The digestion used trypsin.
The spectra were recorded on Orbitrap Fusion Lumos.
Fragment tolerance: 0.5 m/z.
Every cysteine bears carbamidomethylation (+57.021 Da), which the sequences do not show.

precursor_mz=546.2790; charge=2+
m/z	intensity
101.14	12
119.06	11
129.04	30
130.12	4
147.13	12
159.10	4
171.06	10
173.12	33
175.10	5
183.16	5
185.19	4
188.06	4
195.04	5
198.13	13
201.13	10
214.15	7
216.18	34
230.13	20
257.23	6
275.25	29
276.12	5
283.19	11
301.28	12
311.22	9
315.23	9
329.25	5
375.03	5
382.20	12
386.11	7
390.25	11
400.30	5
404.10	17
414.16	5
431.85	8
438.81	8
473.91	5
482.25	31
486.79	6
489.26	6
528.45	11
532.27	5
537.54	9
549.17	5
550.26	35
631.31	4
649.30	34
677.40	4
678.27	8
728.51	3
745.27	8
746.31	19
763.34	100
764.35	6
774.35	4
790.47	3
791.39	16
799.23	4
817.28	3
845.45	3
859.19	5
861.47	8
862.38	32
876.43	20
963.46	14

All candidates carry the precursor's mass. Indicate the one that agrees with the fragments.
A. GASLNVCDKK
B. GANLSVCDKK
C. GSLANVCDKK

GASLNVCDKK, labeled A. Compare the matched b and y ions: 15 for A, 9 for B and 10 for C.

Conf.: confident
Fragment assignments: a2 at 101.14, b2 at 129.04, y1 at 147.13, a3 at 188.06, b3-H2O at 198.13, b3 at 216.18, y2-H2O at 257.23, y2 at 275.25, b4-H2O at 311.22, b4 at 329.25, y6^2+ at 382.20, y3 at 390.25, y7^2+ at 438.81, y8^2+ at 482.25, y4-H2O at 532.27, precursor-H2O^2+ at 537.54, y4 at 550.26, y5-H2O at 631.31, y5 at 649.30, y6-H2O at 745.27, y6-NH3 at 746.31, y6 at 763.34, y6 isotope at 764.35, b8-H2O at 799.23, b8 at 817.28, y7 at 876.43, y8 at 963.46